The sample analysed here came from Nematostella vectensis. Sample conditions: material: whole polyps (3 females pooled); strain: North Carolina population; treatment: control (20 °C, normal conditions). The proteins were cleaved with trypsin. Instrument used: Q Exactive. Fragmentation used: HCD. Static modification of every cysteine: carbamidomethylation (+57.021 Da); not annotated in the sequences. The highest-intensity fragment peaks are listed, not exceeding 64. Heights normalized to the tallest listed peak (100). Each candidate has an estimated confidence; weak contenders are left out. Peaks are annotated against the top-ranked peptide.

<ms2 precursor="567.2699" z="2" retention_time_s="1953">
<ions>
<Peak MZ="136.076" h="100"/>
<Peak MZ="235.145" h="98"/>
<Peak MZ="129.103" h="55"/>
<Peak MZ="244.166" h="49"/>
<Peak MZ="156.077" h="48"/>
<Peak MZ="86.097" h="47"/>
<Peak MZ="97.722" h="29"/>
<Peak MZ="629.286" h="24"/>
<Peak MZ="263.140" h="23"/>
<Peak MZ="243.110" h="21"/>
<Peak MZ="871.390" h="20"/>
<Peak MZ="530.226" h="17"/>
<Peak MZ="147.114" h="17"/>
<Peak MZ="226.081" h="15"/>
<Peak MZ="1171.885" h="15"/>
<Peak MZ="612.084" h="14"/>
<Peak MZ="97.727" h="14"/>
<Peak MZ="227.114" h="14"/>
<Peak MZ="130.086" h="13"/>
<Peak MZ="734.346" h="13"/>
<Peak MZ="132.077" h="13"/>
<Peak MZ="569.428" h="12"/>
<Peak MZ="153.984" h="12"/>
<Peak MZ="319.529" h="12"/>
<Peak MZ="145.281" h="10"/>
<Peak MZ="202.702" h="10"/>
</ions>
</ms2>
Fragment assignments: 156.077 y1, 227.114 y2, 530.226 y5, 629.286 y6, 871.390 y8, 263.140 b2, 235.145 a2, 243.110 internal-NQ, 136.076 Y immonium
Possible peptides:
1. YVNQVSSEAH (prob. 99%)
Precursor error: +9.1 ppm; Share of listed intensity explained: 51%; Bonds covered: 5 of 9; Protein match: Xaa-Pro dipeptidase (NEMVEDRAFT_v1g236342, A7RHF5); Position in protein: 197-206; Observed mass: 1132.525 Da; Specificity: one end was not made by the enzyme; Residues whose order the peaks leave open: Y1-V2, N3-Q4, S6-E8